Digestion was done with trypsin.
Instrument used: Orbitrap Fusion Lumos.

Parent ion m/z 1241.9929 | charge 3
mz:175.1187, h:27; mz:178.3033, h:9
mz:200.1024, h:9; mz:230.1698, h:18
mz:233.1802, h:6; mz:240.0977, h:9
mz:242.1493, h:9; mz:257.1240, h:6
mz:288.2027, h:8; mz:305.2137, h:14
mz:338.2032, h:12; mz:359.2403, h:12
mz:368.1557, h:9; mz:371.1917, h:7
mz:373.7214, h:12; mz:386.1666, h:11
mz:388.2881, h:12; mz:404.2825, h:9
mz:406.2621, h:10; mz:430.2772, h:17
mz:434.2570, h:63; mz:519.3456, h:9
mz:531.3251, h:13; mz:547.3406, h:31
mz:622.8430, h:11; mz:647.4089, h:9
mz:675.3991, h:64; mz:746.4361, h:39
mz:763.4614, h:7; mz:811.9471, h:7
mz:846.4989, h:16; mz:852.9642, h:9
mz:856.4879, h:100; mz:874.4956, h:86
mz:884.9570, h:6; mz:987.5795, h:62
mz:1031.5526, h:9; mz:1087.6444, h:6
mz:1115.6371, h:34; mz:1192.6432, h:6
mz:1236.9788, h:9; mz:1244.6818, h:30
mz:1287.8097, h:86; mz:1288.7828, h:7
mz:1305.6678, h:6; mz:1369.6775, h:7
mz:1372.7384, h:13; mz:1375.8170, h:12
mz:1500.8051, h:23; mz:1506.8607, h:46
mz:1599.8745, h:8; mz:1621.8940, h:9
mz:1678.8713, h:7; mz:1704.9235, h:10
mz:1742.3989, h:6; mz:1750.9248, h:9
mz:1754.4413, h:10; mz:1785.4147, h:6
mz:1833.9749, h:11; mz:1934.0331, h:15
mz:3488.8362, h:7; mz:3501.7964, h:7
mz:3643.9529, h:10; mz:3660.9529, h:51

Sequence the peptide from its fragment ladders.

The precursor at m/z 1241.9929, charge 3+, has a neutral mass of 3722.957 Da.

Start at 19.018 (water plus a proton) and follow the y series from the C-terminus:
y1 175.1187: +156.1009 = R
y2 288.2027: +113.0840 = L/I
y3 359.2403: +71.0376 = A
y4 430.2772: +71.0369 = A
y5 531.3251: +101.0479 = T
y? 856.4879: +325.1628 = a gap, not read here
y? 1288.7828: +432.2949 = K(+304.21)
y? 1375.8170: +87.0342 = S
y? 1506.8607: +131.0437 = M
y? 1621.8940: +115.0333 = D
Between the last y ion and the whole peptide (MH+): 2102.07 = a gap, not read here

b series from the N-terminal end, starting value H+ (1.007):
b1 434.2570: +433.2497 = E with the terminal +304.21
b2 547.3406: +113.0836 = L/I
b3 675.3991: +128.0585 = Q
b4 746.4361: +71.0370 = A
b5 874.4956: +128.0595 = Q
b6 987.5795: +113.0839 = L/I
b7 1115.6371: +128.0576 = Q
b8 1244.6818: +129.0447 = E
b9 1372.7384: +128.0566 = Q
b10 1500.8051: +128.0667 = Q
b11 1599.8745: +99.0694 = V

Across the two ladders, b 1599.8745 to the complement of y 1621.8940: 503.20 = a gap, not read here

What the steps support is [TMTpro]-ELQAQLQEQQV<503.20>DMSK[TMTpro]<325.1628>TAALR; they leave the rest open. Mass does not tell L from I, so L stands for either.

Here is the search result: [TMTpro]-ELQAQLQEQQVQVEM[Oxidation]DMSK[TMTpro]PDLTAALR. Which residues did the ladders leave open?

The gap of 503.20 is QVEM[Oxidation], calculated 503.205.
The gap of 325.1628 is PDL, calculated 325.164.
Its calculated mass is 3722.947 Da, and the precursor gives 3722.957.

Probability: 99%
Ion assignments: 856.49 [y8] | 874.50 [b5] | 675.40 [b3] | 434.26 [b1] | 987.58 [b6] | 1506.86 [y11] | 746.44 [b4] | 1115.64 [b7] | 547.34 [b2] | 1244.68 [b8] | 175.12 [y1] | 1500.81 [b10] | 430.28 [y4] | 846.50 [a5] | 305.21 [intact tag] | 1372.74 [b9] | 531.33 [y5] | 359.24 [y3] | 1375.82 [y10] | 1833.97 [y14-CH4SO] | 386.17 [int QEQ] | 406.26 [a1] | 1704.92 [y13-CH4SO] | 1621.89 [y12] | 647.41 [a3] | 200.10 [int QA] | 368.16 [int QEQ-H2O] | 519.35 [a2] | 242.15 [int LQ] | 1750.92 [y13-H2O] | 288.20 [y2] | 1599.87 [b11] | 371.19 [int LQE] | 1288.78 [y9] | 1087.64 [a7] | 257.12 [int QQ]